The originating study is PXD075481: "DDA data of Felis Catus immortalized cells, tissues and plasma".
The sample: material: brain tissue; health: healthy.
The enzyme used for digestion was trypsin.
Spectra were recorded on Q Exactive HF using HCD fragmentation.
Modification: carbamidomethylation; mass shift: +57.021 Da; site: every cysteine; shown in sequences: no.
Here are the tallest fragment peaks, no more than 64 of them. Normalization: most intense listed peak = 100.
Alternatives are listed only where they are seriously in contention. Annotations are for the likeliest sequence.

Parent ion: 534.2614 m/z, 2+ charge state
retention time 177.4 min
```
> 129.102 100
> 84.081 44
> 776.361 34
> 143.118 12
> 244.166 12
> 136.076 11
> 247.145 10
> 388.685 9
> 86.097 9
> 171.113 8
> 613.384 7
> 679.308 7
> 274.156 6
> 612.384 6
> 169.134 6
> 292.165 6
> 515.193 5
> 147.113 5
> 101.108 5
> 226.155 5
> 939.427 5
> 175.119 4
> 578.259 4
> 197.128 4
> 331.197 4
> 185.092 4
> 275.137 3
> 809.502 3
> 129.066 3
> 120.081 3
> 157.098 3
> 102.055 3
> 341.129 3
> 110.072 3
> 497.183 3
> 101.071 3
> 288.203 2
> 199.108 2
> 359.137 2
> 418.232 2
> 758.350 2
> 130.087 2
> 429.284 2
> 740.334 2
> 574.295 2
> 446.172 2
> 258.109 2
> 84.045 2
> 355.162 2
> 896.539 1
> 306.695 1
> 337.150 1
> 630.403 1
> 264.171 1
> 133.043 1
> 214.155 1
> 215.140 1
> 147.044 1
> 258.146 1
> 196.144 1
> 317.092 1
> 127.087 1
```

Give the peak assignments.
84.08 = imm. K-NH3, 101.11 = a1, 129.10 = y1-H2O, 130.09 = y1-NH3, 133.04 = imm. C(cam), 136.08 = imm. Y, 147.11 = y1, 226.16 = y2-H2O, 244.17 = y2, 264.17 = a2, 274.16 = b2-H2O, 275.14 = b2-NH3, 292.17 = b2, 331.20 = y3, 341.13 = int. PTC-H2O, 359.14 = int. PTC, 388.69 = y7²⁺, 418.23 = y4, 446.17 = int. PTCS, 578.26 = y5, 679.31 = y6, 758.35 = y7-H2O, 776.36 = y7, 939.43 = y8

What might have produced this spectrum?
KYPTCSSPK 99%

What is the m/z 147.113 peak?
m/z 147.113 represents y1, namely the last residue (K), charge 1+.